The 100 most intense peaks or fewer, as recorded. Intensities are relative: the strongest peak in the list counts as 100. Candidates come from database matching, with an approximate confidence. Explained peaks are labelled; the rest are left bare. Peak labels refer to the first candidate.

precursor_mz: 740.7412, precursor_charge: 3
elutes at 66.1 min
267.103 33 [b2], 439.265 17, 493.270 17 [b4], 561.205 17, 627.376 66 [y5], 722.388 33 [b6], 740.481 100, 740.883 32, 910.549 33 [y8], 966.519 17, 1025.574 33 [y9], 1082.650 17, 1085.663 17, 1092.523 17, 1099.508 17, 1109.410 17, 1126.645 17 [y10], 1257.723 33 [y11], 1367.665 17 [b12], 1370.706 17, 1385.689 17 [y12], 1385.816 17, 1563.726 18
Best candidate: HEIIQTLQMTDGLIPLEIR
Est. probability: 0.99
Alternatives: nothing close
Modified residues: none; Chemical formula: C98H166N26O30S; Calculated monoisotopic mass: 2219.1984 Da; Mass error: +1.5 ppm; Share of listed intensity explained: 49%; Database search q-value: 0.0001; Precursor neutral mass: 2219.202 Da

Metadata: Proteolytic enzyme: trypsin.